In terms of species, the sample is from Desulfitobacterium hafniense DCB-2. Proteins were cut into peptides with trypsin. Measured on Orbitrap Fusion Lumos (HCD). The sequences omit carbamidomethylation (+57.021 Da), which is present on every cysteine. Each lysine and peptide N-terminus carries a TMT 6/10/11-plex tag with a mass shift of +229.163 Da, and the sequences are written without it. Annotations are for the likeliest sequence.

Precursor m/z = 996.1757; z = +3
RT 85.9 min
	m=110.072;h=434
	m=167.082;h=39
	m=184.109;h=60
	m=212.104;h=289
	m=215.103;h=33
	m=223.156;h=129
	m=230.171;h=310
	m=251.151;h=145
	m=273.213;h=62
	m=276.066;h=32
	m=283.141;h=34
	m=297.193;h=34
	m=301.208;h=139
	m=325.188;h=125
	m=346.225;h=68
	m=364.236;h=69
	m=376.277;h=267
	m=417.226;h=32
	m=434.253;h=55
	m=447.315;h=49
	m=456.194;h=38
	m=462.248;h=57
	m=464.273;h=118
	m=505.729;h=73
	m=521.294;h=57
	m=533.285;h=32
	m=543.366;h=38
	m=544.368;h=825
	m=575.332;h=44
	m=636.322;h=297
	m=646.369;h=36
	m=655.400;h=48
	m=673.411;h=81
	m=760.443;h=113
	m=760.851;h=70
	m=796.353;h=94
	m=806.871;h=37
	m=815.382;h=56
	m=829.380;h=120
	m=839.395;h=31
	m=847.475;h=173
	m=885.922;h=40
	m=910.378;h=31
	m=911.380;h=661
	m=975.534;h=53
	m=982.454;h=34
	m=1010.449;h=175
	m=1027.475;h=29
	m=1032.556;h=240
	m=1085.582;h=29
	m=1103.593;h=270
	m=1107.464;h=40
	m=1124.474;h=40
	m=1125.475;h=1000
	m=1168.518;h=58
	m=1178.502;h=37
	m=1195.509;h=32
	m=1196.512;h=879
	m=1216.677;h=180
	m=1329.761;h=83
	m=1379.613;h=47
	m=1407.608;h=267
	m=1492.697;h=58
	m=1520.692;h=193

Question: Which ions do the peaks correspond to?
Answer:
imm H: 110.072
internal PN-CO: 184.109
internal PN: 212.104
internal DV: 215.103
internal LH-CO: 223.156
tag ion: 230.171
internal LH: 251.151
a1: 273.213
internal DC: 276.066
internal APN: 283.141
b1: 301.208
internal PNL: 325.188
internal LHL: 364.236
y1: 376.277
y2: 447.315
internal PNLH: 462.248
b2: 464.273
b3: 521.294
y3: 544.368
internal PNLHL: 575.332
b4: 636.322
y4-H2O: 655.400
y4: 673.411
y5: 760.443
b5: 796.353
b13++: 829.380
y6: 847.475
b14++: 885.922
b6: 911.380
y7: 975.534
a7: 982.454
b7: 1010.449
y8: 1032.556
y9-H2O: 1085.582
y9: 1103.593
b8-H2O: 1107.464
b8: 1125.475
a9: 1168.518
b9-H2O: 1178.502
b9: 1196.512
y10: 1216.677
y11: 1329.761
a11: 1379.613
b11: 1407.608
a12: 1492.697
b12: 1520.692

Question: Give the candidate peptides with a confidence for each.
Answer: AYGDCDVDAPNLHLIAGQSSEPAK [99%]

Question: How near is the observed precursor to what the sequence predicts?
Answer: Expected m/z 996.1709; deviation +4.8 ppm.

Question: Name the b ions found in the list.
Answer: b1, b2, b3, b4, b5, b6, b7, b8, b9, b11, b12, b13 and b14.

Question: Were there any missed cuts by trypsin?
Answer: Zero.